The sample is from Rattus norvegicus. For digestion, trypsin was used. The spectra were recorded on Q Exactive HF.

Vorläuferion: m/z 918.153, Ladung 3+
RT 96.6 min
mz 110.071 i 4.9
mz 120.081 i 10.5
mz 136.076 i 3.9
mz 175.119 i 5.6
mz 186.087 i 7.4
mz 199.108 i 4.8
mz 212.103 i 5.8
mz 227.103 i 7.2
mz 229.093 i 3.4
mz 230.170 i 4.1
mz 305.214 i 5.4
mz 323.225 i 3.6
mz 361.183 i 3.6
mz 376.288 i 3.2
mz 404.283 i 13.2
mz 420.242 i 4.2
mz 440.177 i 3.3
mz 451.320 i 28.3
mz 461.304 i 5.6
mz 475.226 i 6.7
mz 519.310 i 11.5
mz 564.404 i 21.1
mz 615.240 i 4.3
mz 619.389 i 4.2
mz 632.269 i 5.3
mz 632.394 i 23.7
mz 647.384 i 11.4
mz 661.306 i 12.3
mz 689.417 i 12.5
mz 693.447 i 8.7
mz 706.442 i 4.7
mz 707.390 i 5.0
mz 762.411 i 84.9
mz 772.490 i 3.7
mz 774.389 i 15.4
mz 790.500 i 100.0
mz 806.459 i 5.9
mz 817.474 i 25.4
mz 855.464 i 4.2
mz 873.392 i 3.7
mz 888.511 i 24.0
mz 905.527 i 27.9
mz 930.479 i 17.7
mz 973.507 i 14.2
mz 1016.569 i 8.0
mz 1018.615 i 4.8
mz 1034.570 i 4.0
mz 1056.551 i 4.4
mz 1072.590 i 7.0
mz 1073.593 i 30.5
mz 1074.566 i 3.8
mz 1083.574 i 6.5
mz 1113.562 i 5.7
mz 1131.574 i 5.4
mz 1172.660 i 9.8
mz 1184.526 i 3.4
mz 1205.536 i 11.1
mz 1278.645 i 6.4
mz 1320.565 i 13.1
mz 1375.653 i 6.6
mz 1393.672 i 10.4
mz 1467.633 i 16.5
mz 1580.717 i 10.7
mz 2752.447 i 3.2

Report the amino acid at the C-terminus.
Lysine, written K.

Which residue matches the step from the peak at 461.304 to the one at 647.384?
The separation is 186.080, consistent with tryptophan (W) at residue mass 186.079.

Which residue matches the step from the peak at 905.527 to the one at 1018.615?
A residue mass of 113.084, that of leucine or isoleucine (L/I), matches the observed gap of 113.088.

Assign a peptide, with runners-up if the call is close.
[TMTpro]-VGWDPNTGFDLNNLDPELK[TMTpro]
Match confidence: firm

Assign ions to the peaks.
Imm-F = 120.081, PE-CO internal = 199.108, PN internal = 212.103, PE internal = 227.103, NN internal = 229.093, tag ion = 305.214, a1 = 376.288, b1 = 404.283, y1 = 451.320, b2 = 461.304, y2 = 564.404, a3 = 619.389, PNTGFD internal = 632.269, b3 = 647.384, y3 = 693.447, b4 = 762.411, y4-H2O = 772.490, y4 = 790.500, y5 = 905.527, b6 = 973.507, y6 = 1018.615, b7-H2O = 1056.551, b8-H2O = 1113.562, b8 = 1131.574, b9 = 1278.645, b10-H2O = 1375.653, b10 = 1393.672, precursor = 2752.447

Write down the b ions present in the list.
b1, b2, b3, b4, b6, b8, b9 and b10.